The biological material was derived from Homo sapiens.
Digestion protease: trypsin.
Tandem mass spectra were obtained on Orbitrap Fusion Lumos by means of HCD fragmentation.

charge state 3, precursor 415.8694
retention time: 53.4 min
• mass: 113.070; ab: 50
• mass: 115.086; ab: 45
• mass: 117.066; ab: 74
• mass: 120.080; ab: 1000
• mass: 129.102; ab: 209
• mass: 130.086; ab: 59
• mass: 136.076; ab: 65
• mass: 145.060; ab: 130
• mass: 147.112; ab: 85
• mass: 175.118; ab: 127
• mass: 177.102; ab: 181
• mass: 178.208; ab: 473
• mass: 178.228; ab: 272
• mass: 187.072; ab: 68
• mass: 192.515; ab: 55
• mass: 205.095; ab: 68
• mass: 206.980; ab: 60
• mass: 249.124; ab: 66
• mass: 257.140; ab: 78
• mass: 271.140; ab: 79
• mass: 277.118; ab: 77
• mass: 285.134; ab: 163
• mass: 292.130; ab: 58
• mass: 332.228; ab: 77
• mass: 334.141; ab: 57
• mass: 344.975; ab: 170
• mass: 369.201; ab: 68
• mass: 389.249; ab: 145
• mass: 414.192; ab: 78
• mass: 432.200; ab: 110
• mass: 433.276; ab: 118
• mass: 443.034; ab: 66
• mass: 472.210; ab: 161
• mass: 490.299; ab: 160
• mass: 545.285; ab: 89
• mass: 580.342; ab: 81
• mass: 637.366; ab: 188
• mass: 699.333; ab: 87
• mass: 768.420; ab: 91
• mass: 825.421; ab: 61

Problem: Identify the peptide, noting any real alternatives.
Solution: SGFEGMFTK(+114.04)K [99%]

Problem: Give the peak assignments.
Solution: a2 117.066; imm F 120.080; y1-H2O 129.102; y1-NH3 130.086; b2 145.060; y1 147.112; b3 292.130; int. GFE 334.141; y2 389.249; y3 490.299; y4 637.366; y5 768.420; y6 825.421
Another precursor seems to contribute: HFFINIC(+57.02)HR/3 at m/z 415.21, with y1 175.118; b2 285.134; b3 432.200; y3 472.210; b4 545.285; y5 699.333